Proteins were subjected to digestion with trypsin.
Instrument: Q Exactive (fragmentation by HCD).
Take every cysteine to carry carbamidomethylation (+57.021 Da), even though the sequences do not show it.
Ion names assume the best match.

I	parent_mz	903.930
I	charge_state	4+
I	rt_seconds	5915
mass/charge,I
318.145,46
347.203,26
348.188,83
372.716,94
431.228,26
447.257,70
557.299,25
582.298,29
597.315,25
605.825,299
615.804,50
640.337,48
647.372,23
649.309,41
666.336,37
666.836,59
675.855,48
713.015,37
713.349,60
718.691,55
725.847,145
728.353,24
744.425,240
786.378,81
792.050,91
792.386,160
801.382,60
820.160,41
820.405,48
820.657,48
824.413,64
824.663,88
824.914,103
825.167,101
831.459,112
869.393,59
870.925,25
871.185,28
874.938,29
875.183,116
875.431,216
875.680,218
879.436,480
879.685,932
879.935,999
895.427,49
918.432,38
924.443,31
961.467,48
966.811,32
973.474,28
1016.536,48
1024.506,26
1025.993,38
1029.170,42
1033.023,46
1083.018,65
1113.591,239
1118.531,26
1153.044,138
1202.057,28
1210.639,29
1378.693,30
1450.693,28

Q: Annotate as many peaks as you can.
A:
y3 348.188
y4 447.257
y6 647.372
y7 744.425
y7 2+ 372.716
y8 831.459
y10 1016.536
y11 1113.591
y11 2+ 557.299
y12 1210.639
y12 2+ 605.825
b3 318.145
b4 431.228
b7 869.393
b12 1450.693
b12 2+ 725.847
b16 2+ 961.467
b17 2+ 1025.993
b18 2+ 1083.018
b19 2+ 1118.531
y12-NH3 2+ 597.315
y13-H3PO4 2+ 640.337
y14-H3PO4 2+ 675.855
y20-H3PO4 2+ 1033.023
b20-H3PO4 2+ 1153.044
precursor-H3PO4 4+ 879.436
int(PNRVD) 582.298
int(PIWHD) 649.309
precursor-H3PO4 4+ isotope 879.685
precursor-H3PO4 4+ 2nd isotope 879.935

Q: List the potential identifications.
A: GYPIWHDPNRVDPFLNENAS(+79.97)PPNASPSIVNSK
Reliability: confident, 99%

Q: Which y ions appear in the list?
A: y3, y4, y6, y7, y8, y10, y11 and y12.

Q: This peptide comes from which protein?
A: Glycerate dehydrogenase HPR, peroxisomal (HPR, Q9C9W5), residues 346 to 377; it is shared, with other genes numbering 2.

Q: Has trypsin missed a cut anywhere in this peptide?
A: 1, located after R10.